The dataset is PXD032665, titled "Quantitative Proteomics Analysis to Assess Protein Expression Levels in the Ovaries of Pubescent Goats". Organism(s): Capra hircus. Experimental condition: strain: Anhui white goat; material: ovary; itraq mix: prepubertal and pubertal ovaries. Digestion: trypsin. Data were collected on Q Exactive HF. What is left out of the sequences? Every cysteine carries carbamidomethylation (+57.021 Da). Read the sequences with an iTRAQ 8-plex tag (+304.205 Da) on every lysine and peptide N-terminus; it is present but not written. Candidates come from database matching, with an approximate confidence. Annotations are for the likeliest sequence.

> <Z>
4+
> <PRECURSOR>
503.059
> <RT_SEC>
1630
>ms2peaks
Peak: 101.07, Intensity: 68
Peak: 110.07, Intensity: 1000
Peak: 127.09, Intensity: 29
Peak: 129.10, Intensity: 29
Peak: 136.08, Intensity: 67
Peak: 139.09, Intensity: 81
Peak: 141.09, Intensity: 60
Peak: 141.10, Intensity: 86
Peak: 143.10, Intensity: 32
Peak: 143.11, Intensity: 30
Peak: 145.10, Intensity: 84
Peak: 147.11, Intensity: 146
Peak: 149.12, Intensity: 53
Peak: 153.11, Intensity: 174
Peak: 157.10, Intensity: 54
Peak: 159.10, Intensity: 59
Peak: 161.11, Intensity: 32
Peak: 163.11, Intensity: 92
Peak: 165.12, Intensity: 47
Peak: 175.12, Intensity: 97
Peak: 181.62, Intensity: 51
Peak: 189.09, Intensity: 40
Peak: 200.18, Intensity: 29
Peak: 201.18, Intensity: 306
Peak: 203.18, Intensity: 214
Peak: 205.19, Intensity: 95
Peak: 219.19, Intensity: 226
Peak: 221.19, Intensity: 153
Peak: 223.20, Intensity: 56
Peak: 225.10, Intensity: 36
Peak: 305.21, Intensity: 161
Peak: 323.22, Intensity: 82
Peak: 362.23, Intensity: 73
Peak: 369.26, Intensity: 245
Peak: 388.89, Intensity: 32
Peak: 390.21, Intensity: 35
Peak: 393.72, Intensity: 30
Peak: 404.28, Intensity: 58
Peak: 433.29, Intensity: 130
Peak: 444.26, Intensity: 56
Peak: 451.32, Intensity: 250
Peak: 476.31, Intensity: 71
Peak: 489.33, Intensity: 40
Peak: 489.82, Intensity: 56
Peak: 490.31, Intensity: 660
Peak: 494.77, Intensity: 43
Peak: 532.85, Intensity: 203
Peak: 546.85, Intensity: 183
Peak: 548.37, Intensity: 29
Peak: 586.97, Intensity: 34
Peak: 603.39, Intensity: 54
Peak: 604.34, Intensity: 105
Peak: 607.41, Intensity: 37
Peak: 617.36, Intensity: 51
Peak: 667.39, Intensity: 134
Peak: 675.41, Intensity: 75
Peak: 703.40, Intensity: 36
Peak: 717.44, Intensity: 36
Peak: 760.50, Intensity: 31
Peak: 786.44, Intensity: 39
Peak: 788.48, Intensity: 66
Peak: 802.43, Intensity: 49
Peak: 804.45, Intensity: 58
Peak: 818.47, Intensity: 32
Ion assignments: 101.07 (imm(Q)), 110.07 (imm(H)), 225.10 (int HS), 305.21 (tag ion), 369.26 (b1^2+), 393.72 (y4-H2O^2+), 433.29 (b2^2+), 451.32 (y1), 490.31 (b3^2+), 546.85 (b4^2+), 603.39 (b5^2+), 667.39 (y3), 786.44 (y4-H2O), 804.45 (y4)
Top hit: KQNLLHSEK (very high, 99%)
Modifications: only the fixed ones
Backbone bonds with an ion: 7 of 8
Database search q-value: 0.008
Order not fixed by the main ion series: S7-E8